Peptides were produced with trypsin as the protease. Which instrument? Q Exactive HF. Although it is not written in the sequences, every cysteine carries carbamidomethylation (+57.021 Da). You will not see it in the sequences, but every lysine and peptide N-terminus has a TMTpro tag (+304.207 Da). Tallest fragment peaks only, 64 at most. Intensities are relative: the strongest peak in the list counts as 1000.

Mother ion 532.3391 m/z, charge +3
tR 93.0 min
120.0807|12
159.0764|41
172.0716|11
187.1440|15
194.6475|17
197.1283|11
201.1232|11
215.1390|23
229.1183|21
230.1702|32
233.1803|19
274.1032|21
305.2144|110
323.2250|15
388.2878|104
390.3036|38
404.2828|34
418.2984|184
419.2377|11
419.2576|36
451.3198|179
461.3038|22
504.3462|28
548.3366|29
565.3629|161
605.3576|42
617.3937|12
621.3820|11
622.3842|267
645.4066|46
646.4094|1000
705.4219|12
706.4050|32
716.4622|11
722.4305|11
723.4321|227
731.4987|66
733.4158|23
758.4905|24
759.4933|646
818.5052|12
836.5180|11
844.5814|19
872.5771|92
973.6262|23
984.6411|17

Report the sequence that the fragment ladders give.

The precursor ion (m/z 532.3391, charge 3+) has a neutral mass of 1593.995 Da.

y ions read from the C-terminal end; the starting point is water plus a proton (19.018):
y1 451.3198: +432.3020 = K(+304.21)
y2 565.3629: +114.0431 = N
y3 622.3842: +57.0213 = G
y4 723.4321: +101.0479 = T
y5 836.5180: +113.0859 = L/I
Going from the last y ion to the whole peptide (MH+): 758.48 = an unresolved gap

b series read N-terminus first; origin at a proton (1.007):
b1 418.2984: +417.2911 = L/I with the terminal +304.21
b3 646.4094: +228.1110 = a gap, perhaps D + L/I, or E + V, or M + P
b4 759.4933: +113.0839 = L/I
b5 872.5771: +113.0838 = L/I
b6 973.6262: +101.0491 = T
Remaining mass between the last b ion and MH+ - H2O: 603.37 = an unresolved gap

That gives L[228.1110]LLTGNK; these steps do not settle the rest. L is written for L/I.

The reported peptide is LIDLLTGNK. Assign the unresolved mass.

228.1110: ID, 228.111 by calculation
Its calculated mass is 1593.995 Da, and the precursor gives 1593.995.

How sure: 99%
Peaks accounted for: 451.3198 [y1] | 565.3629 [y2] | 622.3842 [y3] | 723.4321 [y4] | 836.5180 [y5] | 418.2984 [b1] | 646.4094 [b3] | 759.4933 [b4] | 872.5771 [b5] | 973.6262 [b6] | 548.3366 [y2-NH3] | 605.3576 [y3-NH3] | 705.4219 [y4-H2O] | 706.4050 [y4-NH3] | 818.5052 [y5-H2O] | 390.3036 [a1] | 731.4987 [a4] | 844.5814 [a5] | 159.0764 [int(TG)] | 172.0716 [int(GN)] | 187.1440 [int(LT-CO)] | 197.1283 [int(LT-H2O)] | 201.1232 [int(ID-CO)] | 215.1390 [int(LT)] | 229.1183 [int(ID)] | 305.2144 [cleaved tag]